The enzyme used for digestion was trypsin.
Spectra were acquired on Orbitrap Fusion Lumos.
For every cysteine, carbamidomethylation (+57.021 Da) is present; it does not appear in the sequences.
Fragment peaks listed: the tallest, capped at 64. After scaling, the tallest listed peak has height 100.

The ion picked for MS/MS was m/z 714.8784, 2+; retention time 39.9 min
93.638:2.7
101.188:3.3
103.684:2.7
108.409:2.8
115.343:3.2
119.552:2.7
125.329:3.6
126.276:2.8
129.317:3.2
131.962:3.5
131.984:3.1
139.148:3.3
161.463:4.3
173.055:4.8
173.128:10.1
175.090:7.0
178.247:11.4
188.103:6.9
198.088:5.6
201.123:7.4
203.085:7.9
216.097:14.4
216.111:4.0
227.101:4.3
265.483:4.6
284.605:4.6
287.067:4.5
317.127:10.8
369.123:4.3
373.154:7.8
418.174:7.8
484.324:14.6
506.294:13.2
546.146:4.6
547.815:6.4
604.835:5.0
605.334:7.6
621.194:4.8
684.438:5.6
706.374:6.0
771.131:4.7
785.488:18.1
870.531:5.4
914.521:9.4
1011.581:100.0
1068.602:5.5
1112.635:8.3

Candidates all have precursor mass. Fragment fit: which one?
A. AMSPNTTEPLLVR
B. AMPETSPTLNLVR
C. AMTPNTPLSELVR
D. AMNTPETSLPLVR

Final answer: D, AMNTPETSLPLVR. How many b and y ions match? 1 for A, 1 for B, 2 for C and 10 for D.

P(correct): 99%
Fragment ions: 484.324 y_4; 684.438 y_6; 785.488 y_7; 914.521 y_8; 1011.581 y_9; 506.294 y_9 2+; 1112.635 y_10; 203.085 b_2; 317.127 b_3; 418.174 b_4; 547.815 y_10-H2O 2+; 604.835 y_11-H2O 2+; 175.090 a_2; 173.128 SL-CO internal; 188.103 NT-CO internal; 198.088 NT-H2O internal; 201.123 SL internal; 216.097 NT internal; 227.101 PE internal